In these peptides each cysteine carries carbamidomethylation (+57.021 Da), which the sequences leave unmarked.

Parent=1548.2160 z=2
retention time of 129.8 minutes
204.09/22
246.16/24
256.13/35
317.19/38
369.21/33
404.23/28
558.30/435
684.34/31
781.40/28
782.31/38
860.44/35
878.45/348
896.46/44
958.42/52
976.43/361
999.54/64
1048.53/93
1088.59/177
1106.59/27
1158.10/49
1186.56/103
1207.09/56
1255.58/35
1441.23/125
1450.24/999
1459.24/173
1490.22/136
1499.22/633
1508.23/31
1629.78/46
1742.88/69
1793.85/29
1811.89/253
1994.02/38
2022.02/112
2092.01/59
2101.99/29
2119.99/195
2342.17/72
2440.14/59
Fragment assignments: y2 = 246.16 | y3 = 317.19 | y4 = 404.23 | y6 = 558.30 | y8 = 782.31 | y10 = 976.43 | y12 = 1186.56 | b3 = 256.13 | b4 = 369.21 | b15 = 1629.78 | b16 = 1742.88 | b19 = 2119.99 | y8-H3PO4 = 684.34 | y9-H3PO4 = 781.40 | y10-H3PO4 = 878.45 | y10-H2O = 958.42 | y12-H3PO4 = 1088.59 | y13-H3PO4 = 1255.58 | y20-H3PO4++ = 1048.53 | y23-H3PO4++ = 1207.09 | b17-H3PO4 = 1811.89 | b19-H3PO4 = 2022.02 | b19-H2O = 2101.99 | b23-H3PO4 = 2440.14 | a19 = 2092.01 | parent-H3PO4++ = 1499.22
Suggested sequence: (ac)-AAAITDMADLEELSRLS(ph)PLPPGS(ph)PGSAAR (0.99)
Theoretical neutral mass: 3094.4083 Da; Mass error: +2.9 ppm

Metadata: This one is from Homo sapiens. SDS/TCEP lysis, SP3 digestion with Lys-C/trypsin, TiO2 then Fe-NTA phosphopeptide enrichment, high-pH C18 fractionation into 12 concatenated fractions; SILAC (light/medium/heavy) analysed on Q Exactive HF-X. The sample: strain: Jurkat (CD22BBz CAR clone) co-incubated with NALM6; material: cells; time: 15 min co-incubation; extract: phosphopeptides (TiO2 and Fe-NTA enrichment); fraction: high pH fraction 5. Protein digestion was performed with trypsin. Mass spectrometer Q Exactive HF-X, fragmentation HCD.